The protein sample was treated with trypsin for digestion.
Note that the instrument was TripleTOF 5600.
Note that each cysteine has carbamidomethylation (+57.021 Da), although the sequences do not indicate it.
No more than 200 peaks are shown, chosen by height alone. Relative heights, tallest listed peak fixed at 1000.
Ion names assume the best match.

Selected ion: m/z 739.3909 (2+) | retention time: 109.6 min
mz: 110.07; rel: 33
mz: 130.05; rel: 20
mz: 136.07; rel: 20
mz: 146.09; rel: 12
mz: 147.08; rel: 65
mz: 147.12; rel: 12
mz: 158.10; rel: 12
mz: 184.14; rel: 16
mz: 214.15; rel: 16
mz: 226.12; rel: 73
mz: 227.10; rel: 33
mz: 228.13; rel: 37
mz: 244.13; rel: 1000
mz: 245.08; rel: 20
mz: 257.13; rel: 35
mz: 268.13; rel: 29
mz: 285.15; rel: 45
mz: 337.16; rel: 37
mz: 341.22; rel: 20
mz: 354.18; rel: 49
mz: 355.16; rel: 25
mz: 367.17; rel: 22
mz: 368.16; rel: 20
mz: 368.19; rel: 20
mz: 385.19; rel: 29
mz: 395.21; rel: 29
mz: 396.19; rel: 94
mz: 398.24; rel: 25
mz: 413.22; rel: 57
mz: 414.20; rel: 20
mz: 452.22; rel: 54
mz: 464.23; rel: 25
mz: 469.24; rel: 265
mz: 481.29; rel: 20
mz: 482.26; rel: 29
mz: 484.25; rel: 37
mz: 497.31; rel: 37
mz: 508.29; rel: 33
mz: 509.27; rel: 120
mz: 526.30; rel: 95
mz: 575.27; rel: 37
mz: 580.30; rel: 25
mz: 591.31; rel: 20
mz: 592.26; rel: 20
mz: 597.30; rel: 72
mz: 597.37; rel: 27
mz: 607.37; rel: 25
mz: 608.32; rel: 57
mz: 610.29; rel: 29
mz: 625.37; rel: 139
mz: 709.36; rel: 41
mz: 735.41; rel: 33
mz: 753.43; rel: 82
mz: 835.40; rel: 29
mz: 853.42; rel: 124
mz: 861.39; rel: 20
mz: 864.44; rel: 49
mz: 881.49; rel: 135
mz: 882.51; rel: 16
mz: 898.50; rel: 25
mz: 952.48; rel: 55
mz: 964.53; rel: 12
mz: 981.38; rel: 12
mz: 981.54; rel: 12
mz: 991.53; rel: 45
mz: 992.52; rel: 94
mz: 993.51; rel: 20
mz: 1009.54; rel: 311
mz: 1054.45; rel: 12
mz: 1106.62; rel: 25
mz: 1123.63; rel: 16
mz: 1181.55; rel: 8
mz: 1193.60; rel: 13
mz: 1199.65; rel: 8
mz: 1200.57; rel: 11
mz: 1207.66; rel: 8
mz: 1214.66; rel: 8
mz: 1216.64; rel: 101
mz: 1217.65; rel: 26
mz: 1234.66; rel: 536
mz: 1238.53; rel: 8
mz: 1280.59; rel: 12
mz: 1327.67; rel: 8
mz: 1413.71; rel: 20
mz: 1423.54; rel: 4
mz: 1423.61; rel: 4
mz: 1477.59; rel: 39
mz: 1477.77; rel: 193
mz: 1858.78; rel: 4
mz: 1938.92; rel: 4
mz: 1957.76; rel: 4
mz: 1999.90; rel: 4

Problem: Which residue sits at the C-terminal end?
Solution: Glutamine (Q)

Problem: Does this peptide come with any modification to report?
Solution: Negative.

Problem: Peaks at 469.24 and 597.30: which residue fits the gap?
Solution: The two peaks differ by 128.06; this matches glutamine (Q), residue mass 128.06.

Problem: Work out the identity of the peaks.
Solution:
m/z 147.08: y1+ +Q
m/z 244.13: y2+ +P
m/z 469.24: y4+ +PQ
m/z 597.30: y5+ +Q
m/z 853.42: y7+ +QQ
m/z 952.48: y8+ +V
m/z 413.22: b4+
m/z 526.30: b5+ +I
m/z 625.37: b6+ +V
m/z 753.43: b7+ +Q
m/z 881.49: b8+ +Q
m/z 1009.54: b9+ +Q
m/z 1234.66: b11+ +PQ
m/z 130.05: y1-NH3+
m/z 226.12: y2-H2O+
m/z 227.10: y2-NH3+
m/z 355.16: y3-NH3+
m/z 452.22: y4-NH3+
m/z 268.13: b3-NH3+
m/z 395.21: b4-H2O+
m/z 396.19: b4-NH3+
m/z 508.29: b5-H2O+
m/z 509.27: b5-NH3+
m/z 735.41: b7-H2O+
m/z 991.53: b9-H2O+
m/z 992.52: b9-NH3+
m/z 1216.64: b11-H2O+
m/z 597.37: a6+
m/z 257.13: QQ internal
m/z 341.22: VQI internal
m/z 398.24: GVQI internal
m/z 484.25: VQQQ internal
m/z 1217.65: b11-H2O+ isotope

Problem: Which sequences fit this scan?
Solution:
* QGVQIVQQQPQPQ (confidence 0.99)

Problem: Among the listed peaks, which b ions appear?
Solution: b4, b5, b6, b7, b8, b9 and b11.

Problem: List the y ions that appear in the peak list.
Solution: y1, y2, y4, y5, y7 and y8.

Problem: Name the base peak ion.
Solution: Ion y2+ is the peak at m/z 244.13: the last 2 residues (PQ), charge 1+.

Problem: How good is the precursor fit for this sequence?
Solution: The calculated m/z equals 739.3915; accordingly, the error equals -0.8 ppm.